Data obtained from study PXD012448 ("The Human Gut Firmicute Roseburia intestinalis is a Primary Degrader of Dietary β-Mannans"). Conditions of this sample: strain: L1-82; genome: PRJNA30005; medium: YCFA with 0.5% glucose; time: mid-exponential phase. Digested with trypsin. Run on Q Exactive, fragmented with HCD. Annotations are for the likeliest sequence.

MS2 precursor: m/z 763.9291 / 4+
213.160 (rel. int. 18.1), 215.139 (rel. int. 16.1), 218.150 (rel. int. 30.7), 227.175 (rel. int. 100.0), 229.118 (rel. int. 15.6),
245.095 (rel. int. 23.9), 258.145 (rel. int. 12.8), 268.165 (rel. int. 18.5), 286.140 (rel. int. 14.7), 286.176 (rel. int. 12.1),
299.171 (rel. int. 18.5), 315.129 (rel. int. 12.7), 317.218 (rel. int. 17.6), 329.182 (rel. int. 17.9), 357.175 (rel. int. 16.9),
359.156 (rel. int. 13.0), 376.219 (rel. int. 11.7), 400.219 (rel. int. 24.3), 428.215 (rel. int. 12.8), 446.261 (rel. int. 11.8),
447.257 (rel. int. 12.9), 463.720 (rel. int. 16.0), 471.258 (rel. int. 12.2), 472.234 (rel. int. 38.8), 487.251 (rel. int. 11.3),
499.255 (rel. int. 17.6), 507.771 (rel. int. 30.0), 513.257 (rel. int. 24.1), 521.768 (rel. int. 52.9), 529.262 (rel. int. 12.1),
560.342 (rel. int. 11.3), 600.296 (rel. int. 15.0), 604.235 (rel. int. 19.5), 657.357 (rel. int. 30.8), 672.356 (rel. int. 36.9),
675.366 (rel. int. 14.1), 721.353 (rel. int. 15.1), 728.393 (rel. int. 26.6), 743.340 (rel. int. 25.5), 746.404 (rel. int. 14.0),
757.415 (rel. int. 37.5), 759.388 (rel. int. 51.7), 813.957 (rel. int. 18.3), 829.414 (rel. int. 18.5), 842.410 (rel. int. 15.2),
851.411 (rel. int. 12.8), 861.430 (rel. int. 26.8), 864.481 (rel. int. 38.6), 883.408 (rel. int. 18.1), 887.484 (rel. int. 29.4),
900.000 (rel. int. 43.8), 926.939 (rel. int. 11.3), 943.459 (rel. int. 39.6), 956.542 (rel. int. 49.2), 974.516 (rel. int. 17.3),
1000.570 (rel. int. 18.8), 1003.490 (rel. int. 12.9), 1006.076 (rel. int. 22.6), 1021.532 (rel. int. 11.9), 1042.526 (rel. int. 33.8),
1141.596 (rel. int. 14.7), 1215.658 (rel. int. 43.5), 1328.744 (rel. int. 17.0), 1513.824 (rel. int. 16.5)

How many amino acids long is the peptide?
A total of 29 residues.

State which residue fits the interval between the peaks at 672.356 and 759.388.
Gap: 87.032 | Match: serine (S) | Residue mass: 87.032

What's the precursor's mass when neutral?
By the relation M = (m/z − 1.00728) × 4, M is 3051.687 Da.

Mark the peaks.
213.160 VL internal
215.139 TI internal
218.150 y2
229.118 EV internal
258.145 b3
268.165 LAT-H2O internal
286.176 LAT internal
299.171 INA internal
317.218 y3
329.182 TIN internal
400.219 ATIN internal
446.261 y4
463.720 b9-NH3++
472.234 b9++
513.257 b10-NH3++
521.768 b10++
672.356 y6
757.415 y14++
759.388 y7
813.957 y15++
829.414 b8
864.481 y16++
887.484 y8
900.000 y17++
943.459 b9
956.542 y18++
1000.570 y9
1006.076 y19++
1042.526 b10
1141.596 b11
1215.658 y11
1328.744 y12
1513.824 y14

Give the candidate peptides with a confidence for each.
{"SLGSNNKQNVVLATINALSQLKSPEEVAK": "strong"}
Probable second peptide in the scan: ESYGNALVEVGKEHEDLIVLDADLAGATK [z=4] - y4 376.219, y5 447.257, y6 560.342, y7 675.366, y8 746.404, y9 861.430, y10 974.516